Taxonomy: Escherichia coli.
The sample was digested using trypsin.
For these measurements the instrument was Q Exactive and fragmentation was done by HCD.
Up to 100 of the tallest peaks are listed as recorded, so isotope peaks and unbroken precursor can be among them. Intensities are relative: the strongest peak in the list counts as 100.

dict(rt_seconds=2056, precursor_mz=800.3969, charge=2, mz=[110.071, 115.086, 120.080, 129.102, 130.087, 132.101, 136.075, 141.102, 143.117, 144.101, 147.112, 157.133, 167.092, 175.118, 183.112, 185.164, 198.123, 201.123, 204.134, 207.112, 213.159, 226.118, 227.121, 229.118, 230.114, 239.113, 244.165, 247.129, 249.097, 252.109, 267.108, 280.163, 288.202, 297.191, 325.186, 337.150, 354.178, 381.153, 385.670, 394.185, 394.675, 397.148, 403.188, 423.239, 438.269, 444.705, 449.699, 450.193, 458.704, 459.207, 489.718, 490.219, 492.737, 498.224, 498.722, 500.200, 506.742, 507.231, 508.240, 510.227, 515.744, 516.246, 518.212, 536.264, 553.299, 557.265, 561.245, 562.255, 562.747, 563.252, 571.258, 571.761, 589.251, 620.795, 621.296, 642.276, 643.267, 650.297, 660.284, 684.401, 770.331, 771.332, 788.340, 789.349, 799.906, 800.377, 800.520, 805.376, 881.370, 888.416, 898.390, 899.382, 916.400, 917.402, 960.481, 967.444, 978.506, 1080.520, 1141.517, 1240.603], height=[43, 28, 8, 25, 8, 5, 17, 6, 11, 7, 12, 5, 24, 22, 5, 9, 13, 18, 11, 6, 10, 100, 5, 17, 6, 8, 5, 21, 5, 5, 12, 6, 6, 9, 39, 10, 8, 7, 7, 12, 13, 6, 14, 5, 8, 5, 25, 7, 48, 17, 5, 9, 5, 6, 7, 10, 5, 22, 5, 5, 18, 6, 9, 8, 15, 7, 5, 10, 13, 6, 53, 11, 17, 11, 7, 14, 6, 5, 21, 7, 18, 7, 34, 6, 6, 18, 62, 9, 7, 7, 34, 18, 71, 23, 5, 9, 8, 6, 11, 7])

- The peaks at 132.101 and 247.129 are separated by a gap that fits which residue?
  The gap comes to 115.028. The residue that fits is aspartate (D), residue mass 115.027.

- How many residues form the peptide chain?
  The peptide is 14 residues long.

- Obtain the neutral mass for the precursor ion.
  It is 1598.779 Da, since (m/z − 1.00728) × 2 gives that value.

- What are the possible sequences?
  EHNHAAQQPQVLDI
Probability correct: 99%
Other candidates: -

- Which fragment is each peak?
  int(QP) at 226.118; b8 at 916.400; b10++ at 571.258; b8++ at 458.704; imm H at 110.071; int(PQV) at 325.186; b7 at 788.340; b8-H2O at 898.390; b8-H2O++ at 449.699; b8 isotope at 917.402; b9++ at 507.231; y2 at 247.129; b6 at 660.284; b7-H2O at 770.331; b8-NH3 at 899.382; b5 at 589.251; b8++ isotope at 459.207; y2-H2O at 229.118; int(PQVLD) at 553.299; b6-H2O at 642.276; b7++ at 394.675; int(QP-CO) at 198.123; b10-NH3++ at 562.747; int(NHAA) at 394.185; b2 at 267.108; b11++ at 620.795; b10++ isotope at 571.761; b10 at 1141.517; b10-H2O++ at 562.255; b4-H2O at 500.200; int(VL) at 213.159; b4 at 518.212; a4 at 490.219; int(VL-CO) at 185.164; a2 at 239.113; int(PQVL) at 438.269; int(QQP) at 354.178; y6 at 684.401; b7-H2O++ at 385.670; b7-H2O isotope at 771.332; b3 at 381.153; b8-NH3++ at 450.193; b11++ isotope at 621.296; b11 at 1240.603; b9-NH3++ at 498.722; b7 isotope at 789.349; b10-NH3++ isotope at 563.252; b9-H2O++ at 498.224; b6-NH3 at 643.267; int(QP) isotope at 227.121; b2-H2O at 249.097; y1 at 132.101; int(HN) at 252.109

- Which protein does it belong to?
  Large ribosomal subunit protein uL13 (rplM, P0AA12), residues 129 to 142.

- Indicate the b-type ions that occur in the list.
  b2, b3, b4, b5, b6, b7, b8, b9, b10 and b11.

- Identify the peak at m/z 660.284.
  Ion: b6. m/z: 660.284. Corresponds to the first 6 residues (EHNHAA), charge 1+.

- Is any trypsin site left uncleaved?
  Zero.